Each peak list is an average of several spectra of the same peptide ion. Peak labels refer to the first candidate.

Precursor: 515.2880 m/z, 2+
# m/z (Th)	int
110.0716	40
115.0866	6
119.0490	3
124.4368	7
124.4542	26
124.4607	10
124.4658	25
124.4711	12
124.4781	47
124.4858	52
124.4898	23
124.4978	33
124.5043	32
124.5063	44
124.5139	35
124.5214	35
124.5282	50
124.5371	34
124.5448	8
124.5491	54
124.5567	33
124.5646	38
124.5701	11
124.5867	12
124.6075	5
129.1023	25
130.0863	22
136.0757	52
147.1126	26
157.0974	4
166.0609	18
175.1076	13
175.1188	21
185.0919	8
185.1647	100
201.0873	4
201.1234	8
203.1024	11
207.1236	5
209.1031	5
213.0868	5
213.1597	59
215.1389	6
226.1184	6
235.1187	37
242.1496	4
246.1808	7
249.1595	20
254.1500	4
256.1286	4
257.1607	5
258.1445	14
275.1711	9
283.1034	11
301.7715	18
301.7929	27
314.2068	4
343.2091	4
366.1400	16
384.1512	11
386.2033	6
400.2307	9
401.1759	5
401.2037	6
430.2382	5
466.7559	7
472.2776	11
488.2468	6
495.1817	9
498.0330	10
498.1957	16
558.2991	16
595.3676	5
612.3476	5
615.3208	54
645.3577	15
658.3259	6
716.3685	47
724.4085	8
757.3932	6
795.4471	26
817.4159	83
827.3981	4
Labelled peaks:
* 175.1188 = y1+
* 343.2091 = y3+
* 400.2307 = y4+
* 558.2991 = y6+
* 615.3208 = y7+
* 716.3685 = y8+
* 817.4159 = y9+
* 213.1597 = b2+
* 314.2068 = b3+
* 472.2776 = b5+
* 185.1647 = a2+
* 226.1184 = int. GPA
* 256.1286 = int. TGP
Best hit: VLTTGGTGPAR - very strong
Molecular formula: C43H76N14O15
Monoisotopic mass: 1028.5615 Da
Organism: Escherichia coli
Residues the ladder does not order: V1-L2, G6-T7, P9-A10

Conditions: Sample organism: Escherichia coli. The technique used to fragment the peptides was HCD.